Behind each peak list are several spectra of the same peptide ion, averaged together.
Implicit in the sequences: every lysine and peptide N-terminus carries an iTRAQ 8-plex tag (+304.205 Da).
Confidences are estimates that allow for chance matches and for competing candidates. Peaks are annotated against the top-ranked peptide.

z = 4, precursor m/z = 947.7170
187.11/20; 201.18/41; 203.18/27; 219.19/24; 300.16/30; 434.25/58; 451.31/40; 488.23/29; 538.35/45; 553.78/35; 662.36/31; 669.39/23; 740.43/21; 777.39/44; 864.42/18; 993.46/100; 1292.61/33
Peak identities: y(1) +K at 451.31 | y(2) +S at 538.35 | y(3) +M at 669.39 | y(4) +A at 740.43 | b(1) +E at 434.25 | b(3) +VE at 662.36 | b(4) +D at 777.39 | b(5) +S at 864.42 | b(6) +E at 993.46 | b(9) +LAD at 1292.61 | VS internal at 187.11 | LAD internal at 300.16
Peptide call: EVEDSELADVAAVSAGNNDEIGNMIAEAMSK (prob. 90%)
Formula: C143[13C]14H259N41[15N]2O60S2
Calculated monoisotopic mass: 3786.8389 Da
Bonds covered: 10 of 30
Taxon: Arabidopsis thaliana

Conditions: The material is from Arabidopsis thaliana. Fragmentation was carried out by HCD.